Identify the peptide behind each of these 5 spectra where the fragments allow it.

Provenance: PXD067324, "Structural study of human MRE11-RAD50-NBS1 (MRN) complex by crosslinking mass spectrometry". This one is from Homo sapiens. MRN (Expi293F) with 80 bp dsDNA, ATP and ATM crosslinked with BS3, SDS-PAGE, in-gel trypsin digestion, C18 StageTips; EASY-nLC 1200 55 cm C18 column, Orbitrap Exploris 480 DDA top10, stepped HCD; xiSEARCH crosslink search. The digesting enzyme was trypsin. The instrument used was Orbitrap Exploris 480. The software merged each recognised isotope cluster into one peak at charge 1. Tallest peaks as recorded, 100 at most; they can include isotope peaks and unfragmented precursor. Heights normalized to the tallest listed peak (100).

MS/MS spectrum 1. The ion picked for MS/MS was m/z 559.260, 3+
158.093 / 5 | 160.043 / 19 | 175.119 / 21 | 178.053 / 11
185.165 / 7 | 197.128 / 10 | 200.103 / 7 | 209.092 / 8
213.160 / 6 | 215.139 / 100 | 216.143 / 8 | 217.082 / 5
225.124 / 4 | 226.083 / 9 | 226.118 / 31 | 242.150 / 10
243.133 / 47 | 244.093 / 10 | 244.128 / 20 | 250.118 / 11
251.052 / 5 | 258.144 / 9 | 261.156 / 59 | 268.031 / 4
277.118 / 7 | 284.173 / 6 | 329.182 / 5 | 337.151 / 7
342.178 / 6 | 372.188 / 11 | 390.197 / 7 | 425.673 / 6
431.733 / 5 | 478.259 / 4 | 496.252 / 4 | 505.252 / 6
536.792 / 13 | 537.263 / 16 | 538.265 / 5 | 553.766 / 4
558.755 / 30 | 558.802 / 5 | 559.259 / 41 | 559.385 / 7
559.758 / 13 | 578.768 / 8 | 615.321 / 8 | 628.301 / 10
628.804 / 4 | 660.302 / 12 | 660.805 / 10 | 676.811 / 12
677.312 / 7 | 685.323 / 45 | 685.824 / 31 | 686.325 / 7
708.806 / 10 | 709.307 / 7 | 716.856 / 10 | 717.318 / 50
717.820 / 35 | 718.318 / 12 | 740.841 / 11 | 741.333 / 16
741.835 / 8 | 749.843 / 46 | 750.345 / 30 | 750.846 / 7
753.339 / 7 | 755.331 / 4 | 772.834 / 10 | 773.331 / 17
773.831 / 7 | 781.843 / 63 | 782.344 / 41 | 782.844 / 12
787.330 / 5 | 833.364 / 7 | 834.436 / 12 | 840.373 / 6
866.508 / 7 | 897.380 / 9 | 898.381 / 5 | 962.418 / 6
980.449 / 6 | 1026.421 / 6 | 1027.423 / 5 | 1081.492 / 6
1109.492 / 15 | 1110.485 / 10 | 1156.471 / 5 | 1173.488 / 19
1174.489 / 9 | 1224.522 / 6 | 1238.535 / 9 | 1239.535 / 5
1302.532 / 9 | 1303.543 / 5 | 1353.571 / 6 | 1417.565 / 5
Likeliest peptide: IENYMK[Carbamidomethyl]SSEFENK
Conf.: 40%
Runners-up: IENYM[Carbamidomethyl]KSSEFENK (35%)
Fragment matches under the best match: 261.156: y2+; 390.197: y3+; 537.263: y4+; 753.339: y6+; 840.373: y7+; 578.768: y9++; 660.302: y10++; 717.318: y11++; 781.843: y12++; 243.133: b2+; 244.128: y2-NH3+; 372.188: y3-H2O+; 708.806: y11-NH3++; 772.834: y12-H2O++; 773.331: y12-NH3++; 225.124: b2-H2O+; 215.139: a2+; 329.182: a3+; 559.259: parent+++; 217.082: int(SE); 226.083: int(EN-H2O); 244.093: int(EN); 277.118: int(EF); 216.143: a2+ 13C; 538.265: y4+ 13C; 660.805: y10++ 13C; 709.307: y11-NH3++ 13C; 717.820: y11++ 13C; 718.318: y11++ 13C2; 773.831: y12-NH3++ 13C; 782.344: y12++ 13C; 782.844: y12++ 13C2

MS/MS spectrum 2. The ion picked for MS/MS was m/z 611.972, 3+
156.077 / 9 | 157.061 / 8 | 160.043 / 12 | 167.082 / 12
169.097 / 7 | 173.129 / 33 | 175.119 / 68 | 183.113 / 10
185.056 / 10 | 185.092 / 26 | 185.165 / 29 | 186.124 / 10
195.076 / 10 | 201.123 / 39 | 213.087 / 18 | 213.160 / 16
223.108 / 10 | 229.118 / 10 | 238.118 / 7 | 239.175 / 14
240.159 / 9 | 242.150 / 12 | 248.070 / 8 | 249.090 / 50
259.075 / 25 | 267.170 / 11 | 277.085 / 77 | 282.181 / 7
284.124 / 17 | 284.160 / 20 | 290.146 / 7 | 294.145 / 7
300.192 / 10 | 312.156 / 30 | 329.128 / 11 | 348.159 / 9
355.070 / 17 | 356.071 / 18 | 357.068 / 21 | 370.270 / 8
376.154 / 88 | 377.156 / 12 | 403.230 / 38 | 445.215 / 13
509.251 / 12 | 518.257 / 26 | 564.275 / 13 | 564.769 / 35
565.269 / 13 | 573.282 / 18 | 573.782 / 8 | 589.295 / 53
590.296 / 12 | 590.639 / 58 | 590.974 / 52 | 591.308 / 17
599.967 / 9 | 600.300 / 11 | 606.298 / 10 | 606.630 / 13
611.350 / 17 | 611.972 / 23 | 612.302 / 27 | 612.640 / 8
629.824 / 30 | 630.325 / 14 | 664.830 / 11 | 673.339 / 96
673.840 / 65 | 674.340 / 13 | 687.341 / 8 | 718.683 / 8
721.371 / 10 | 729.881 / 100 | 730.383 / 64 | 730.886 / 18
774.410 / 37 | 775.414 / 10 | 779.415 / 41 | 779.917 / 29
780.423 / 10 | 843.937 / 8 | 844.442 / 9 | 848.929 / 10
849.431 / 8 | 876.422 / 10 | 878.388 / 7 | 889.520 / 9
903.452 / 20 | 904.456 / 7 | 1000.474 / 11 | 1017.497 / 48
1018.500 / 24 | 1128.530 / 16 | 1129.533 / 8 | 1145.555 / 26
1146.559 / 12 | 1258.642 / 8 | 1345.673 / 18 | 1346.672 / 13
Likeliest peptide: M[Oxidation]EVISLQNEK[Carbamidomethyl]ADLDR
Conf.: 90%
Modified residues: oxidation on M1 and carbamidomethylation on K10 | From protein: DNA repair protein RAD50 (RAD50, Q92878)
Fragment matches: 175.119: y1+; 290.146: y2+; 403.230: y3+; 518.257: y4+; 589.295: y5+; 774.410: y6+; 903.452: y7+; 1017.497: y8+; 509.251: y8++; 1145.555: y9+; 573.282: y9++; 1258.642: y10+; 629.824: y10++; 1345.673: y11+; 673.339: y11++; 729.881: y12++; 779.415: y13++; 843.937: y14++; 277.085: b2+; 376.154: b3+; 1000.474: y8-NH3+; 1128.530: y9-NH3+; 564.275: y9-H2O++; 564.769: y9-NH3++; 664.830: y11-NH3++; 721.371: y12-NH3++; 213.087: b2-CH4SO+; 259.075: b2-H2O+; 312.156: b3-CH4SO+; 249.090: a2+; 348.159: a3+; 590.639: parent-CH4SO+++; 606.298: parent-NH3+++; 611.972: parent+++; 173.129: int(IS-CO); 183.113: int(IS-H2O); 185.165: int(VI-CO); 201.123: int(IS); 213.160: int(VI); 229.118: int(EV); 242.150: int(LQ); 282.181: int(VIS-H2O); 300.192: int(VIS); 377.156: b3+ 13C; 565.269: y9-NH3++ 13C; 573.782: y9++ 13C; 590.296: y5+ 13C; 590.974: parent-CH4SO+++ 13C; 591.308: parent-CH4SO+++ 13C2; 606.630: parent-NH3+++ 13C; 612.302: parent+++ 13C; 612.640: parent+++ 13C2; 630.325: y10++ 13C; 673.840: y11++ 13C; 674.340: y11++ 13C2; 730.383: y12++ 13C; 730.886: y12++ 13C2; 775.414: y6+ 13C; 779.917: y13++ 13C; 780.423: y13++ 13C2; 844.442: y14++ 13C; 904.456: y7+ 13C; 1018.500: y8+ 13C; 1129.533: y9-NH3+ 13C; 1146.559: y9+ 13C; 1346.672: y11+ 13C

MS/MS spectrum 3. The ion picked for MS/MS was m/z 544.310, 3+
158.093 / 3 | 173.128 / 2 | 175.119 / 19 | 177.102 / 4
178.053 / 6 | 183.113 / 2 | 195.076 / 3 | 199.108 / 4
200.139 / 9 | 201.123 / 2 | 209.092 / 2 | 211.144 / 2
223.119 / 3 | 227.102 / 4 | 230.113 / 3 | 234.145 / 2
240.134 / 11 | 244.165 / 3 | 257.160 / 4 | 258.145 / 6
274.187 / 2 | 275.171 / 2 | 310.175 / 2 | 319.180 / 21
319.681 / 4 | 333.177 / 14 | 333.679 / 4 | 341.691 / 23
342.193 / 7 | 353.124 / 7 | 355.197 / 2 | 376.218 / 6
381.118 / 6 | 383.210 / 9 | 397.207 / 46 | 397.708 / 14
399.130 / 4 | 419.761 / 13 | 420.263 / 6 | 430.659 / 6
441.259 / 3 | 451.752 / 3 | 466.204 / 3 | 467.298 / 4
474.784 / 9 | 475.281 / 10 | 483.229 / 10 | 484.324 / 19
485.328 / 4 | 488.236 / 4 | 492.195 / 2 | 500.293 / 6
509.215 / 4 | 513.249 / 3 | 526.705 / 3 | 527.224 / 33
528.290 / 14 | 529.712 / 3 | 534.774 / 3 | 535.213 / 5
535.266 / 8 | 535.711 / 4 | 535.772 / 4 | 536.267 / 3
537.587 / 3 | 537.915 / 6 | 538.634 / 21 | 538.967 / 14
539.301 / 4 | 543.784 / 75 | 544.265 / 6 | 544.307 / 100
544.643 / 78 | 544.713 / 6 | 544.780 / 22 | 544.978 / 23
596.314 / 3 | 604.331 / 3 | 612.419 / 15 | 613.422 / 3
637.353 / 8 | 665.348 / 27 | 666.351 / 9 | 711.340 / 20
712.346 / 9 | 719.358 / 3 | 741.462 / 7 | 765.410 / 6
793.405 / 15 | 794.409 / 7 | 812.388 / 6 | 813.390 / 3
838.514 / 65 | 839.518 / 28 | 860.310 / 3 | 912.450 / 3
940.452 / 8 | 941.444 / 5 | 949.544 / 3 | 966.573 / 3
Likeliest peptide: RLGNSHQPEKPLVR
Conf.: 99%
Modified residues: none | From protein: Double-strand break repair protein MRE11 (MRE11, P49959) | Termini: one end was not made by the enzyme
Fragment matches: 175.119: y1+; 274.187: y2+; 484.324: y4+; 612.419: y5+; 741.462: y6+; 838.514: y7+; 419.761: y7++; 966.573: y8+; 441.259: b4+; 528.290: b5+; 665.348: b6+; 333.177: b6++; 793.405: b7+; 397.207: b7++; 158.093: y1-NH3+; 257.160: y2-NH3+; 467.298: y4-NH3+; 949.544: y8-NH3+; 474.784: y8-H2O++; 475.281: y8-NH3++; 500.293: a5+; 637.353: a6+; 765.410: a7+; 538.634: parent-NH3+++; 544.307: parent+++; 199.108: int(PE-CO); 209.092: int(PE-H2O); 211.144: int(PL); 227.102: int(PE); 240.134: int(EK-H2O); 258.145: int(EK); 355.197: int(PEK); 333.679: b6++ 13C; 397.708: b7++ 13C; 420.263: y7++ 13C; 485.328: y4+ 13C; 538.967: parent-NH3+++ 13C; 539.301: parent-NH3+++ 13C2; 544.643: parent+++ 13C; 544.978: parent+++ 13C2; 613.422: y5+ 13C; 666.351: b6+ 13C; 794.409: b7+ 13C; 839.518: y7+ 13C

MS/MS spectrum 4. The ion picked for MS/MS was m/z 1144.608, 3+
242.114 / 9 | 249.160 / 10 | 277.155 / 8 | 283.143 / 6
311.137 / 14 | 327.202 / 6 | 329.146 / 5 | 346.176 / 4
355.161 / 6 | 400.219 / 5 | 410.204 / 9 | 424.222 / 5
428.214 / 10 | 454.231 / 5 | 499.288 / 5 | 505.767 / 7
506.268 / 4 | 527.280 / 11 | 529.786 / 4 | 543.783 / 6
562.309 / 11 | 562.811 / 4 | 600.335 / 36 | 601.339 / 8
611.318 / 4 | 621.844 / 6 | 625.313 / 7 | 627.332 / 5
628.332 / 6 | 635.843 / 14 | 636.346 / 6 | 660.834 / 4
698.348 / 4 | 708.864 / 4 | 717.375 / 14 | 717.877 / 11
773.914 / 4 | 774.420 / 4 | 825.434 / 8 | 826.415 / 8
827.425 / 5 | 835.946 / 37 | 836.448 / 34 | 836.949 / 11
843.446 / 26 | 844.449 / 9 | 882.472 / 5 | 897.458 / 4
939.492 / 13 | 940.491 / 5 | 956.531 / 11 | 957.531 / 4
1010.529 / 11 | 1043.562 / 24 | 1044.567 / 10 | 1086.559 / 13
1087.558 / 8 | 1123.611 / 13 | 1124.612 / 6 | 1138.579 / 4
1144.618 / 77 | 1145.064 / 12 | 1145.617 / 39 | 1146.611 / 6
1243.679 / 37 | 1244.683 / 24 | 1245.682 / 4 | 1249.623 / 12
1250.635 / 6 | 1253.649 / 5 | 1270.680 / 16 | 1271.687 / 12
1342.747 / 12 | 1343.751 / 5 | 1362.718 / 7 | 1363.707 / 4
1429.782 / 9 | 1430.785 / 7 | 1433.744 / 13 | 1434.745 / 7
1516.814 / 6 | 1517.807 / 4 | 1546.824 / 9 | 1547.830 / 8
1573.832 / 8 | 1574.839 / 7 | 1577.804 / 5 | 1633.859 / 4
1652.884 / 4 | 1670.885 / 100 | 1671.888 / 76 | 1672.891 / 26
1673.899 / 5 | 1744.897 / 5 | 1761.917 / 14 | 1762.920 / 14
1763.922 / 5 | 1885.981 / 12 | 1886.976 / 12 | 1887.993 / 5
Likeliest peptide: IAPTKNEQQLFYISQPGSSVVTSLSPGEAVK[Formyl]K
Conf.: 90%
Modified residues: formylation on K31 | From protein: Double-strand break repair protein MRE11 (MRE11, P49959)
Fragment matches: 843.446: y8+; 956.531: y9+; 1043.562: y10+; 1243.679: y12+; 1342.747: y13+; 1429.782: y14+; 1516.814: y15+; 1573.832: y16+; 1670.885: y17+; 835.946: y17++; 1885.981: y19+; 882.472: b8+; 1010.529: b9+; 505.767: b9++; 1123.611: b10+; 562.309: b10++; 1270.680: b11+; 635.843: b11++; 1433.744: b12+; 717.375: b12++; 1546.824: b13+; 773.914: b13++; 1633.859: b14+; 1761.917: b15+; 825.434: y8-H2O+; 826.415: y8-NH3+; 1652.884: y17-H2O+; 1253.649: b11-NH3+; 627.332: b11-NH3++; 708.864: b12-NH3++; 1744.897: b15-NH3+; 1086.559: b20-NH3++; 242.114: int(PGS); 249.160: int(YI-CO); 277.155: int(YI); 283.143: int(FY-CO); 311.137: int(FY); 327.202: int(PTK); 329.146: int(PGSS); 355.161: int(PGEA); 424.222: int(LFY); 428.214: int(PGSSV); 454.231: int(PGEAV); 527.280: int(PGSSVV); 698.348: int(PTKNEQ); 506.268: b9++ 13C; 562.811: b10++ 13C; 636.346: b11++ 13C; 717.877: b12++ 13C; 774.420: b13++ 13C; 827.425: y8-NH3+ 13C; 836.448: y17++ 13C; 836.949: y17++ 13C2; 844.449: y8+ 13C; 957.531: y9+ 13C; 1044.567: y10+ 13C; 1124.612: b10+ 13C; 1244.683: y12+ 13C; 1245.682: y12+ 13C2; 1271.687: b11+ 13C; 1343.751: y13+ 13C; 1430.785: y14+ 13C; 1434.745: b12+ 13C; 1517.807: y15+ 13C; 1547.830: b13+ 13C; 1574.839: y16+ 13C; 1671.888: y17+ 13C; 1672.891: y17+ 13C2; 1673.899: y17+ 13C3; 1762.920: b15+ 13C; 1763.922: b15+ 13C2; 1886.976: y19+ 13C; 1887.993: y19+ 13C2

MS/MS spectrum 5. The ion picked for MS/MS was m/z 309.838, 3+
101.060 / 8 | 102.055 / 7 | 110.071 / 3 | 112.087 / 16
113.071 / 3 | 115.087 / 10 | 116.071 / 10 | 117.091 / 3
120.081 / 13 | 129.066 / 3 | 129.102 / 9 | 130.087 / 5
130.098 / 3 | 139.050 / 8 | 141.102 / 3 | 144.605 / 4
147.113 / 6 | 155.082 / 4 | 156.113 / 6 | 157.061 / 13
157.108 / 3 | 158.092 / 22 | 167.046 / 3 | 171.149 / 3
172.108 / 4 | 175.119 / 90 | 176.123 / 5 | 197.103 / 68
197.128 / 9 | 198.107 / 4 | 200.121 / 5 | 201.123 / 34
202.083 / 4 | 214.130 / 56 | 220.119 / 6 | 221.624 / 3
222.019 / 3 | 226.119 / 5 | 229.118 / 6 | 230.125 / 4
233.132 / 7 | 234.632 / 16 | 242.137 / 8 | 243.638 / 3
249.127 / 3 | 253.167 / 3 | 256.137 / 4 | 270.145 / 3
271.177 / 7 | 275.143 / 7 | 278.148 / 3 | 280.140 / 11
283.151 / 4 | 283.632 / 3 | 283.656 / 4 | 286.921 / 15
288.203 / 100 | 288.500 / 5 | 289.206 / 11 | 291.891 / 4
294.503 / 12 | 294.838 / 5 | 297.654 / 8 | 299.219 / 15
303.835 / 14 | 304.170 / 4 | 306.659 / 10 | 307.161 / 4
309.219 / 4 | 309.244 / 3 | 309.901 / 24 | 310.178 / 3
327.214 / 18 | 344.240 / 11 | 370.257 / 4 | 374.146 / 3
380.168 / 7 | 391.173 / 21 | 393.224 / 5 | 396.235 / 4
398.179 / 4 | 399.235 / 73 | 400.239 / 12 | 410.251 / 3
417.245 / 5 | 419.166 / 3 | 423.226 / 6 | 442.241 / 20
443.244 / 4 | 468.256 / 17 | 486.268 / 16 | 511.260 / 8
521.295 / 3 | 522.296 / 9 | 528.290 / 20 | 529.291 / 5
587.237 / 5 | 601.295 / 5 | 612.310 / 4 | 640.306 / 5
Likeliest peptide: GRLDS[Dehydrated]ELR
Conf.: 80%
Runners-up: GRLDSE[Dehydrated]LR (10%)
Fragment matches under the best match: 175.119: y1+; 288.203: y2+; 144.605: y2++; 417.245: y3+; 486.268: y4+; 243.638: y4++; 601.295: y5+; 214.130: b2+; 327.214: b3+; 442.241: b4+; 221.624: b4++; 511.260: b5+; 256.137: b5++; 640.306: b6+; 157.108: y1-H2O+; 158.092: y1-NH3+; 271.177: y2-NH3+; 399.235: y3-H2O+; 200.121: y3-H2O++; 468.256: y4-H2O+; 234.632: y4-H2O++; 197.103: b2-NH3+; 299.219: a3+; 612.310: a6+; 303.835: parent-H2O+++; 201.123: int(LD-CO); 229.118: int(LD); 102.055: imm E; 112.087: imm R-NH3; 176.123: y1+ 13C; 198.107: b2-NH3+ 13C; 289.206: y2+ 13C; 304.170: parent-H2O+++ 13C; 400.239: y3-H2O+ 13C; 443.244: b4+ 13C